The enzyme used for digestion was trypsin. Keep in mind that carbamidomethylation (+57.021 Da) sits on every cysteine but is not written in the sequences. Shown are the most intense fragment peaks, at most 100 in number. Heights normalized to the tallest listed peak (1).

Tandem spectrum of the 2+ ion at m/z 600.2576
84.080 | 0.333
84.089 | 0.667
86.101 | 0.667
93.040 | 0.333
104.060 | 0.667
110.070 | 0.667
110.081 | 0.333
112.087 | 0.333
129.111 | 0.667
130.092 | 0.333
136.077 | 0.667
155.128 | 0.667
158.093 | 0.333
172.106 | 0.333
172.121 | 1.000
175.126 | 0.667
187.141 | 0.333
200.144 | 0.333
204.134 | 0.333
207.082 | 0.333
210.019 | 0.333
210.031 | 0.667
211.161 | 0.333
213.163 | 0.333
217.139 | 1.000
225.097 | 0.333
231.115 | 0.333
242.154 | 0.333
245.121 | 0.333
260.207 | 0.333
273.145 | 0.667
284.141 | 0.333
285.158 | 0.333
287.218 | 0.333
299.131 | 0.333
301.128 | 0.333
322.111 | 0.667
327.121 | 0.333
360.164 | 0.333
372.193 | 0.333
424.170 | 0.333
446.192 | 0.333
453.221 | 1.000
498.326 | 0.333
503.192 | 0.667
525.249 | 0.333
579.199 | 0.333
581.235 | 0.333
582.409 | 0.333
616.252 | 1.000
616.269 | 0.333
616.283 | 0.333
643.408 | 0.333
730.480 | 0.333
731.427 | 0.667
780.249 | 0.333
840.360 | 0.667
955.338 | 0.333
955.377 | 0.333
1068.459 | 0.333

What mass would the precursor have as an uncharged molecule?
Computed: 1198.501 Da. Method: (m/z − 1.00728) × 2.

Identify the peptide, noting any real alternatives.
MIDSHYYDR (0.99)

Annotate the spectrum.
110.070,immonium H
112.087,immonium R-17
129.111,immonium R
136.077,immonium Y
158.093,y1-17
175.126,y1
217.139,a2
360.164,b3
453.221,y3
503.192,internal DSHY
616.269,y4
840.360,y6
955.377,y7
1068.459,y8

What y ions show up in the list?
y1, y3, y4, y6, y7 and y8.

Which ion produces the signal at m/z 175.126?
It is y1 at m/z 175.126: the last residue (R), charge 1+.